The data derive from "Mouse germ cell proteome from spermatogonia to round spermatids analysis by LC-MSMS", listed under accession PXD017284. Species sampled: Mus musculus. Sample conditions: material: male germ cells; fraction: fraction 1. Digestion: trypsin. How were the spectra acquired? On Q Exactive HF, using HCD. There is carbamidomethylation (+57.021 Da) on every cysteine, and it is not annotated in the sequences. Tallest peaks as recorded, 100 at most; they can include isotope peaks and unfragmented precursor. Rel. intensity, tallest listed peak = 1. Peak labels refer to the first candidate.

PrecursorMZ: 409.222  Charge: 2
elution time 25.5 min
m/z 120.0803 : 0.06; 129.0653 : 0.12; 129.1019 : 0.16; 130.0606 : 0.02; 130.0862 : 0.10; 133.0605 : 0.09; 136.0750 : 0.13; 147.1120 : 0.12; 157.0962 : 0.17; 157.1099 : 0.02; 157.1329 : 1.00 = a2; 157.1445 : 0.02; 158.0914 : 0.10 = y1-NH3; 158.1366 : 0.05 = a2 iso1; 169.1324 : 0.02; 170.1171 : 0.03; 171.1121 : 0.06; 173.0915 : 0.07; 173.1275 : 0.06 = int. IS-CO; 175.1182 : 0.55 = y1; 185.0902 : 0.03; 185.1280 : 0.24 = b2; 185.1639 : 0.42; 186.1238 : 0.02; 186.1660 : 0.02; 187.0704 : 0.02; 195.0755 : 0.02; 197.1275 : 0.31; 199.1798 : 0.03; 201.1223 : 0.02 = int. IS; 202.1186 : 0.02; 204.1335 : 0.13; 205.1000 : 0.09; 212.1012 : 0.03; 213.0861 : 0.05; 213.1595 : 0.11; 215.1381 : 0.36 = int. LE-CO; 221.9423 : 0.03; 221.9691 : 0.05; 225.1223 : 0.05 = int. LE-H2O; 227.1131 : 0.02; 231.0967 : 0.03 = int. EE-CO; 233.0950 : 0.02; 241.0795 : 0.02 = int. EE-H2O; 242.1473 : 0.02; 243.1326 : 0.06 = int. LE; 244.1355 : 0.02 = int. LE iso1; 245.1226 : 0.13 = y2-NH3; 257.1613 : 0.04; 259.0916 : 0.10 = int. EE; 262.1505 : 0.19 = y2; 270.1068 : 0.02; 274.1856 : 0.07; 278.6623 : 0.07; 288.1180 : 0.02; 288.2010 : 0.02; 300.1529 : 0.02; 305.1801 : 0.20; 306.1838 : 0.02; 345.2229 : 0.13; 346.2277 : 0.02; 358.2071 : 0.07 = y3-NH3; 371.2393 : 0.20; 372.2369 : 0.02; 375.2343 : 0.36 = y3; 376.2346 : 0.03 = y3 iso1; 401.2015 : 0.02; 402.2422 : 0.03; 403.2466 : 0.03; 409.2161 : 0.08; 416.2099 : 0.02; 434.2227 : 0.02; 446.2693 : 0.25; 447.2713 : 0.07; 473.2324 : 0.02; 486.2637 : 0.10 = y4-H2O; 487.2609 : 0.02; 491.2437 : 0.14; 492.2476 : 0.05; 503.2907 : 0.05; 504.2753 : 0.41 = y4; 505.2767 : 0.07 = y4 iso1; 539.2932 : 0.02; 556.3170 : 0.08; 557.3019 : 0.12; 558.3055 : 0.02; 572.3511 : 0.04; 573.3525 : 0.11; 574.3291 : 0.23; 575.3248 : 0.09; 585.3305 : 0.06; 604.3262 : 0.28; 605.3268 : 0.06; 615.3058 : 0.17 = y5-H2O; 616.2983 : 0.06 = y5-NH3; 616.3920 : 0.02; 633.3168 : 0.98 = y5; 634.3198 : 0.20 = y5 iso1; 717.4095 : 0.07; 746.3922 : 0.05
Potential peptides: {"ALEEISR": "75%", "ALEELSR": "20%"}
Observed mass: 816.429 Da